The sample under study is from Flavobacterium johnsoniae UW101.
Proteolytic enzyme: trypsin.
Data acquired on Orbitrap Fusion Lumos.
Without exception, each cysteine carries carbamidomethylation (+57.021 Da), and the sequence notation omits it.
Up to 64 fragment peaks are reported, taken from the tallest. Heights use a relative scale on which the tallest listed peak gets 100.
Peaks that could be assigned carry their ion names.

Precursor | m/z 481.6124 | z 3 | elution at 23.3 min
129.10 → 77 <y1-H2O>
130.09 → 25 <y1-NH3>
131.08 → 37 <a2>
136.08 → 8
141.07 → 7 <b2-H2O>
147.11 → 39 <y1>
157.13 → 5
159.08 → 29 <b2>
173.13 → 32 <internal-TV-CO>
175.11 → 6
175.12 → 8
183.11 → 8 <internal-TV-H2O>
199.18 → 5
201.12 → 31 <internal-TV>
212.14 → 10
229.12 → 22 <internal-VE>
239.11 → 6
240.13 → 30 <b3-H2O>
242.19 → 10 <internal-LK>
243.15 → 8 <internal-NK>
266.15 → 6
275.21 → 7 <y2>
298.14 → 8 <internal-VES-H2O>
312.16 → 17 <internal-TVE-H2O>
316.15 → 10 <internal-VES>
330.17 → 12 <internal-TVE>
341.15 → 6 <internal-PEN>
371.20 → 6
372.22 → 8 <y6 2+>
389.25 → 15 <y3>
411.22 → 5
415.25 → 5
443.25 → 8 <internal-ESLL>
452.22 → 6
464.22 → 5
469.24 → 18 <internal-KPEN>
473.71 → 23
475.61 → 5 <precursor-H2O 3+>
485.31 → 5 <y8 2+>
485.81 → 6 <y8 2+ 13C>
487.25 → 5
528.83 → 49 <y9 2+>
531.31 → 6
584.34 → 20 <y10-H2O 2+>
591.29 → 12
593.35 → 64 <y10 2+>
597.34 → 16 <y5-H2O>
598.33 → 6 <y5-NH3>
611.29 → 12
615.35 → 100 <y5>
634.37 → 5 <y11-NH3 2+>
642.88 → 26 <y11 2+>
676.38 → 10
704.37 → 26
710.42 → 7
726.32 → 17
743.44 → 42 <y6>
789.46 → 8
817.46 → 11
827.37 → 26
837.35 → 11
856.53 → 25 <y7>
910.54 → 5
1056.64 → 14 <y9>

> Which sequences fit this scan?
GTVESLLKPENKK
How sure: 99%
Competing matches: none